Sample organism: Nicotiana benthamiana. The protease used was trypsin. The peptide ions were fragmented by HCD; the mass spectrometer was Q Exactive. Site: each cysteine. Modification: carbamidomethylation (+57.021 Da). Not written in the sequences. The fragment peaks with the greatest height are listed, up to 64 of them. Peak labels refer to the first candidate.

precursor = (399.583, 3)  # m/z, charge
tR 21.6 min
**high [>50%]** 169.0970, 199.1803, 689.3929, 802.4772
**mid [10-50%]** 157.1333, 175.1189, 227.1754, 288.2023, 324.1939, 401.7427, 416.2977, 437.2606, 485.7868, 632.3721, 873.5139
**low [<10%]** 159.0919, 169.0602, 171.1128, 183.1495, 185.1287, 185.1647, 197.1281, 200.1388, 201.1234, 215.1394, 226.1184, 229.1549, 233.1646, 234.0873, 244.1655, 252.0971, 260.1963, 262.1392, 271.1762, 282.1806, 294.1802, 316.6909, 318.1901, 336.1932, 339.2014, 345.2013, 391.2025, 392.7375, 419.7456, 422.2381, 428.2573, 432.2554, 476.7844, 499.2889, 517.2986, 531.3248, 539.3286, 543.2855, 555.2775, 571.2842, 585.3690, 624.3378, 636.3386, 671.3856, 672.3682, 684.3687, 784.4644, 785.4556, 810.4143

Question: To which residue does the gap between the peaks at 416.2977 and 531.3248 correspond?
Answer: Measured gap 115.0271 versus residue mass 115.0269: a match to aspartate (D).

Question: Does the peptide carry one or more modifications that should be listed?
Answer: No, none.

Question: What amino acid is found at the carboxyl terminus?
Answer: Arginine, i.e. R.

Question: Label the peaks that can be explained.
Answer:
y1 +R	175.1189
y2 +I	288.2023
y3 +K	416.2977
y4 +D	531.3248
y5 +T	632.3721
y5++	316.6909
y6 +G	689.3929
y6++	345.2013
y7 +I	802.4772
y7++	401.7427
y8 +A	873.5139
y8++	437.2606
y9++ +P	485.7868
y9+++	324.1939
b2 +LL	227.1754
y2-NH3	271.1762
y3-NH3++	200.1388
y6-H2O	671.3856
y6-NH3	672.3682
y6-H2O++	336.1932
y7-H2O	784.4644
y7-NH3	785.4556
y7-H2O++	392.7375
y8-H2O++	428.2573
y9-H2O++	476.7844
a2	199.1803
internal-AI-CO	157.1333
internal-PA	169.0970
internal-IG	171.1128
internal-AI	185.1287
internal-LPA	282.1806
internal-PAIG	339.2014
internal-PAIGTD	555.2775

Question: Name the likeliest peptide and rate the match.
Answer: LLPAIGTDKIR
Assignment confidence: 99%